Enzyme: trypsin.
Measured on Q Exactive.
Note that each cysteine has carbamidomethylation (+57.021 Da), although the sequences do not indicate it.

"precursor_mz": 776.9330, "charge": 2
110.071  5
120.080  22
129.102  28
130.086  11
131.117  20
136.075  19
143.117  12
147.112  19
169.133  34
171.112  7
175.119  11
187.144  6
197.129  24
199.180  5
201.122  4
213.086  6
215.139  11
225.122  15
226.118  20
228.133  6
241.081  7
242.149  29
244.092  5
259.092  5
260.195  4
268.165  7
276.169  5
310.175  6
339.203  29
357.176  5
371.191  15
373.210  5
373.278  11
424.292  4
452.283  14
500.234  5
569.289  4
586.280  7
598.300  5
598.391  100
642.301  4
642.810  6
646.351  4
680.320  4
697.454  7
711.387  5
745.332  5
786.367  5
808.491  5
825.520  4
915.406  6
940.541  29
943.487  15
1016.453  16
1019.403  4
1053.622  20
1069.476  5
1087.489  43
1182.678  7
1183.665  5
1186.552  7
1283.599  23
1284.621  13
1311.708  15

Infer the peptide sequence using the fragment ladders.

Charge 2+ and m/z 776.9330 put the neutral mass of the precursor at 1551.851 Da.

Reading the y ions from the C-terminus, with water plus a proton (19.018) as the start:
y1 147.112: +128.094 = K
y2 260.195: +113.083 = L/I
y3 373.278: +113.083 = L/I
y5 598.391: +225.113 = maybe P + Q; order not shown
y6 697.454: +99.063 = V
y7 825.520: +128.066 = Q
y8 940.541: +115.021 = D
y9 1053.622: +113.081 = L/I
y10 1182.678: +129.056 = E
y11 1311.708: +129.030 = E
Last y ion to MH+: 241.15 = maybe L/I + Q; order not shown

The b-ion series, read from the N-terminus, with a start of 1.007 (one proton):
b2 242.149: +241.142 = maybe L/I + Q; order not shown
b3 371.191: +129.042 = E
b4 500.234: +129.043 = E

Sequence with mass gaps: {241.142}EELDQV{225.113}LLK. Each L may be isoleucine.

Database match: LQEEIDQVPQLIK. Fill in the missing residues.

Gap 241.142 -> LQ (241.143)
Gap 225.113 -> PQ (225.111)
Its calculated mass is 1551.851 Da, and the precursor gives 1551.851.

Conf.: high
Annotation:
- y1-H2O, 129.102
- y1-NH3, 130.086
- y1, 147.112
- b2-NH3, 225.122
- b2, 242.149
- y2, 260.195
- int. PQL, 339.203
- int. IDQ, 357.176
- b3, 371.191
- y3, 373.278
- int. PQLI, 452.283
- b4, 500.234
- y5, 598.391
- y6, 697.454
- y12-H2O++, 711.387
- y7-NH3, 808.491
- y7, 825.520
- y8, 940.541
- y9, 1053.622
- y10, 1182.678
- y11, 1311.708